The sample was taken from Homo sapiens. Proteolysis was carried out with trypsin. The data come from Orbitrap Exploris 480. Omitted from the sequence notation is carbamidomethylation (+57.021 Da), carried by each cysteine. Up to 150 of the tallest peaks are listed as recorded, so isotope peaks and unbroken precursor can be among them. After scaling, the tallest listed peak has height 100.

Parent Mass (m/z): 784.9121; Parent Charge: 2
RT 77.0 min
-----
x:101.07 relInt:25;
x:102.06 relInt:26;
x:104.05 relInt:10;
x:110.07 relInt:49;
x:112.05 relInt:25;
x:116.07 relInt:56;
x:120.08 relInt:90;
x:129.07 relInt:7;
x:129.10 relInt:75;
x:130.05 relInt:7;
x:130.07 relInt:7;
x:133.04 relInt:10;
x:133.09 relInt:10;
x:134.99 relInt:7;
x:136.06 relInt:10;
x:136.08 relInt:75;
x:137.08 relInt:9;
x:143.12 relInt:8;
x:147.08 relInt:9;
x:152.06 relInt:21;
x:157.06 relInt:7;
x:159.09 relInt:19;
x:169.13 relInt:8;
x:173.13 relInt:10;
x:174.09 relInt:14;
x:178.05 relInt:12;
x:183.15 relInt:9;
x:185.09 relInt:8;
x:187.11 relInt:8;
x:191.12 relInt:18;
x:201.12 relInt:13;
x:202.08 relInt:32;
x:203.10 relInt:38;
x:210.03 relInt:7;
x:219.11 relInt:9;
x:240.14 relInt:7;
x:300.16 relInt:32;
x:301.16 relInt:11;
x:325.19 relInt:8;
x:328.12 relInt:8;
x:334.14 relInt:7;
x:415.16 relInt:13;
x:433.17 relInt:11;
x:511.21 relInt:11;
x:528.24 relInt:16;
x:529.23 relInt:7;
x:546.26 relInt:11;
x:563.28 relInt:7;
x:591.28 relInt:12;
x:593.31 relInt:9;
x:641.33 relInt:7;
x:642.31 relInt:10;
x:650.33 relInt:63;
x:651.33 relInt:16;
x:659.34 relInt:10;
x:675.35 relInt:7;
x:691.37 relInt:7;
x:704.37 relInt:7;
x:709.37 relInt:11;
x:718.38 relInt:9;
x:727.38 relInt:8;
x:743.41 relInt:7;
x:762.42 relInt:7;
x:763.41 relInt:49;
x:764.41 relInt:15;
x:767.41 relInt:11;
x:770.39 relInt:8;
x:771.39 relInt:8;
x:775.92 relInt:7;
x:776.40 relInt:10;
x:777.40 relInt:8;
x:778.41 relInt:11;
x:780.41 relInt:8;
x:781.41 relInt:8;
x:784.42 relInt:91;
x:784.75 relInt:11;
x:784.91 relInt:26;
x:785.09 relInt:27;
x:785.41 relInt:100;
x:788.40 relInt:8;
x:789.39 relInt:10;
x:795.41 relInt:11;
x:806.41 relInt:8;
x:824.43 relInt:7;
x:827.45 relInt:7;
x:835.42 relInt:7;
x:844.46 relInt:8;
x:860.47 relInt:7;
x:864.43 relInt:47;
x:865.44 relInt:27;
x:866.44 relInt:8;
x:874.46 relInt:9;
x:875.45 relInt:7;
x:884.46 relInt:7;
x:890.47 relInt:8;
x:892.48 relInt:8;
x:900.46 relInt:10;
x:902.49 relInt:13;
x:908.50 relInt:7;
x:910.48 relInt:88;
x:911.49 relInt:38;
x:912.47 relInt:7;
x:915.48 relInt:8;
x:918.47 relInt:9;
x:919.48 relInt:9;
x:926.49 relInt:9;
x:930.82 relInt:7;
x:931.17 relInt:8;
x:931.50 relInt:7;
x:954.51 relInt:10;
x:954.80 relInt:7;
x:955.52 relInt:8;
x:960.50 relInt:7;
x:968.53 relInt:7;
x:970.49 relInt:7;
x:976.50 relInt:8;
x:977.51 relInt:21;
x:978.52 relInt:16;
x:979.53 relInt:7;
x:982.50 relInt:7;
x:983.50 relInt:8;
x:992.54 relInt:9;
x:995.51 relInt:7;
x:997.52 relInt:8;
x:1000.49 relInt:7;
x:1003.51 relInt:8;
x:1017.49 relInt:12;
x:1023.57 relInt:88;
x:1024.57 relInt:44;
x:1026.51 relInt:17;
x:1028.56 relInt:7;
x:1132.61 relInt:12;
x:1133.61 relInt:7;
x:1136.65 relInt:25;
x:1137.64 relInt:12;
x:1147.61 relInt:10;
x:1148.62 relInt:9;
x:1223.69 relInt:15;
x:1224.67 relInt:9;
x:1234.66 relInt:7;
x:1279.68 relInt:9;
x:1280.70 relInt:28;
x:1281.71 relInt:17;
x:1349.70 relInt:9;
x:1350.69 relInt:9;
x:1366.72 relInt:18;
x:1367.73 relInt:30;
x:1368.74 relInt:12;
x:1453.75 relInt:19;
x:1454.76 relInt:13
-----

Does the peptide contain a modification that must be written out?
No modifications to list.

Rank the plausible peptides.
NSSGSILFLGRFSSP - 99%

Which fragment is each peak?
116.07 = y1, 203.10 = y2, 593.31 = y5, 650.33 = y6, 763.41 = y7, 910.48 = y8, 1023.57 = y9, 1136.65 = y10, 1223.69 = y11, 1280.70 = y12, 1367.73 = y13, 202.08 = b2, 433.17 = b5, 546.26 = b6, 659.34 = b7, 806.41 = b8, 976.50 = b10, 1132.61 = b11, 1279.68 = b12, 1366.72 = b13, 1453.75 = b14, 727.38 = b14 2+, 185.09 = y2-H2O, 892.48 = y8-H2O, 328.12 = b4-H2O, 415.16 = b5-H2O, 528.24 = b6-H2O, 529.23 = b6-NH3, 641.33 = b7-H2O, 642.31 = b7-NH3, 788.40 = b8-H2O, 789.39 = b8-NH3, 1349.70 = b13-NH3, 675.35 = b13-NH3 2+, 718.38 = b14-H2O 2+, 174.09 = a2, 778.41 = a8, 776.40 = precursor-NH3 2+, 784.91 = precursor 2+, 173.13 = SI-CO internal, 201.12 = SI internal, 120.08 = immonium F, 651.33 = y6 M+1, 764.41 = y7 M+1, 911.49 = y8 M+1, 1024.57 = y9 M+1, 1133.61 = b11 M+1, 1281.71 = y12 M+1, 1368.74 = y13 M+1, 1454.76 = b14 M+1

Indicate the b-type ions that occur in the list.
b2, b5, b6, b7, b8, b10, b11, b12, b13 and b14.

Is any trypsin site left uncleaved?
Yes, 1: after R11.